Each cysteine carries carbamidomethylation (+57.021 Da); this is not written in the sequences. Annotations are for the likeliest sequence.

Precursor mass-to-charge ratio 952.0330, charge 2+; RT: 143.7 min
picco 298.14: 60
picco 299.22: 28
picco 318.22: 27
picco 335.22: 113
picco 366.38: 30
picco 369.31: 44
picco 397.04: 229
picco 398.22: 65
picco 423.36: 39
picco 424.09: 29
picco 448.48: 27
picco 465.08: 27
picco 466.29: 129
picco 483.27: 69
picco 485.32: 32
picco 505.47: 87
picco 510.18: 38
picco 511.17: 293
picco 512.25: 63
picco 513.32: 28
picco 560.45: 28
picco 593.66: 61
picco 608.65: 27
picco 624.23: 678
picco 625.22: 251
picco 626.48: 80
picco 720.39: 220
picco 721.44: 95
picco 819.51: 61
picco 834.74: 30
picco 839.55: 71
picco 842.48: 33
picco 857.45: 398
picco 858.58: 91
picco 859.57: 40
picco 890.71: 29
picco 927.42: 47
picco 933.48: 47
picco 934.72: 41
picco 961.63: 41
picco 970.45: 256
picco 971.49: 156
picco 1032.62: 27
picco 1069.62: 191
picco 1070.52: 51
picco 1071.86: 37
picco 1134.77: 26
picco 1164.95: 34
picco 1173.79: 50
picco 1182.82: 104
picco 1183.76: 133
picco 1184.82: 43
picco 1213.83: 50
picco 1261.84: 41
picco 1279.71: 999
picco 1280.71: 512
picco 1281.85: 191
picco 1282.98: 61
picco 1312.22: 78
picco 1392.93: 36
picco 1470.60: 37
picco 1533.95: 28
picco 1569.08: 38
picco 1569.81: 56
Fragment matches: 1279.71 y13, 624.23 b5, 1280.71 y13 isotope, 857.45 y9, 511.17 b4, 970.45 y10, 625.22 b5 isotope, 397.04 b3, 720.39 y8, 1069.62 y11, 971.49 y10 isotope, 1183.76 b10, 335.22 y3, 1182.82 y12, 858.58 y9 isotope, 505.47 y5, 839.55 y9-18, 483.27 a4, 398.22 b3 isotope, 512.25 b4 isotope, 298.14 b2, 1070.52 y11 isotope, 933.48 b8, 369.31 a3, 1184.82 b10 isotope, 1261.84 y13-18, 1392.93 y14, 448.48 y4, 318.22 y3-17
Candidate: [-17.0265]-QWVNLPLVLHGASGLSTK
ID confidence: high
Modified residues: cyclisation to pyroglutamate on the N-terminus | Chemical formula: C88H139N23O24 | Theoretical neutral mass: 1902.0363 Da | Precursor mass error: +7.9 ppm | Share of listed intensity explained: 76% | Bond coverage: 12 of 17 | From protein: D-tagatose-1,6-bisphosphate aldolase subunit GatY (gatY, Q8X4R2) | Residues: 199-216 | Protein's organism: Escherichia coli | Observed mass: 1902.051 Da

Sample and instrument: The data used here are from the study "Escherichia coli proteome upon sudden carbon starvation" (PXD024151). Sample organism: Escherichia coli. Conditions of this sample: material: cells. For digestion, trypsin was used. Tandem mass spectra were obtained on LTQ Orbitrap Elite by means of CID fragmentation. Fragment masses are of low resolution, good to about 0.5 m/z.